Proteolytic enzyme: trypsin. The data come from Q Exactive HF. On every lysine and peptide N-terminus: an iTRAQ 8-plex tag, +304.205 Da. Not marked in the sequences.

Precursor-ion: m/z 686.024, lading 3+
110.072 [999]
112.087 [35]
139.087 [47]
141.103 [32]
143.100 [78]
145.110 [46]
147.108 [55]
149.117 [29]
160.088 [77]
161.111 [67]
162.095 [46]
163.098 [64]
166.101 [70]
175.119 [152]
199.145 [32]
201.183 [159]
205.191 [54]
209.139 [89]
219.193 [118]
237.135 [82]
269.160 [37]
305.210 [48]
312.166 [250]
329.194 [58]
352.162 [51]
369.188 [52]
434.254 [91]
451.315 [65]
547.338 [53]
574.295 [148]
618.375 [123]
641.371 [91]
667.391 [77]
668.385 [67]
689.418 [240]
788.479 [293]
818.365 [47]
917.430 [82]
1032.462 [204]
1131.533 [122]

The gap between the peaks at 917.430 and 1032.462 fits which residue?
A gap of 115.032 fits aspartate (D), residue mass 115.027.

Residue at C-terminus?
Residue: arginine (R).

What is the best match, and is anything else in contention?
ELAAVHVDVEDTSPNR (prob. 0.99)

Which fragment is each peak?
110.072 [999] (H immonium)
112.087 [35] (R-NH3 immonium)
139.087 [47] (unknown)
141.103 [32] (unknown)
143.100 [78] (unknown)
145.110 [46] (unknown)
147.108 [55] (unknown)
149.117 [29] (unknown)
160.088 [77] (unknown)
161.111 [67] (unknown)
162.095 [46] (unknown)
163.098 [64] (unknown)
166.101 [70] (unknown)
175.119 [152] (y1)
199.145 [32] (unknown)
201.183 [159] (unknown)
205.191 [54] (unknown)
209.139 [89] (int. VH-CO)
219.193 [118] (unknown)
237.135 [82] (int. VH)
269.160 [37] (unknown)
305.210 [48] (whole tag)
312.166 [250] (unknown)
329.194 [58] (unknown)
352.162 [51] (int. HVD)
369.188 [52] (y3-NH3)
434.254 [91] (b1)
451.315 [65] (unknown)
547.338 [53] (b2)
574.295 [148] (y5)
618.375 [123] (b3)
641.371 [91] (unknown)
667.391 [77] (unknown)
668.385 [67] (unknown)
689.418 [240] (b4)
788.479 [293] (b5)
818.365 [47] (y7)
917.430 [82] (y8)
1032.462 [204] (y9)
1131.533 [122] (y10)